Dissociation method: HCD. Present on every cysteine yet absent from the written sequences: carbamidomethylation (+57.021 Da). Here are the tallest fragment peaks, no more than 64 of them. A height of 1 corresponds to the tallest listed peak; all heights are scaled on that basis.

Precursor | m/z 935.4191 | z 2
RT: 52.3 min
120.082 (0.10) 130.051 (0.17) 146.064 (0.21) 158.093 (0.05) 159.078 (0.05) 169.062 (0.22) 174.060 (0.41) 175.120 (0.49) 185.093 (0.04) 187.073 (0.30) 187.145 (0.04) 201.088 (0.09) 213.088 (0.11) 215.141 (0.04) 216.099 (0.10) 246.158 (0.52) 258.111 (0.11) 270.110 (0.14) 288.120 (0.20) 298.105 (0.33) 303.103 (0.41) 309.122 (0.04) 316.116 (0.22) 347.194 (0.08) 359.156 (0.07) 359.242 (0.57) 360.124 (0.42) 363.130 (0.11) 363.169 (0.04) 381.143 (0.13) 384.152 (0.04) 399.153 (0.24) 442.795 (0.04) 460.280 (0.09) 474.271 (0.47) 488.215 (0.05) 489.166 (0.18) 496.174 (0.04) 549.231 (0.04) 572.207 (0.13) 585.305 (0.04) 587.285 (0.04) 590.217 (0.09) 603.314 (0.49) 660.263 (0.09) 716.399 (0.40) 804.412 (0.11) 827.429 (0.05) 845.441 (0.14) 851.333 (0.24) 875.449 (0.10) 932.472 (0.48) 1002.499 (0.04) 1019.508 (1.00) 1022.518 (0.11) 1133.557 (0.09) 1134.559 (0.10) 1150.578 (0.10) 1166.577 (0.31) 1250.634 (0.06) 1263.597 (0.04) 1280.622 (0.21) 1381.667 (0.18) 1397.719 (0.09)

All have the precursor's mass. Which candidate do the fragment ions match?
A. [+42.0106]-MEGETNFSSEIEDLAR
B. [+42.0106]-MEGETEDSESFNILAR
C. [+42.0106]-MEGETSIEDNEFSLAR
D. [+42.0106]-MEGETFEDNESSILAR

Candidate A, [+42.0106]-MEGETNFSSEIEDLAR. b and y ions matched in the spectrum: 18 for A, 10 for B, 10 for C and 11 for D.

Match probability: 99%
Marked peaks:
175.120 → y1
246.158 → y2
359.242 → y3
474.271 → y4
603.314 → y5
716.399 → y6
845.441 → y7
932.472 → y8
1019.508 → y9
1166.577 → y10
1280.622 → y11
1381.667 → y12
174.060 → b1
303.103 → b2
360.124 → b3
489.166 → b4
590.217 → b5
851.333 → b7
158.093 → y1-NH3
585.305 → y5-H2O
827.429 → y7-H2O
1263.597 → y11-NH3
572.207 → b5-H2O
146.064 → a1
159.078 → EG-CO internal
169.062 → EG-H2O internal
187.073 → EG internal
216.099 → TN internal
270.110 → GET-H2O internal
288.120 → GET internal
298.105 → EGE-H2O internal
316.116 → EGE internal
363.169 → TNF internal
120.082 → F immonium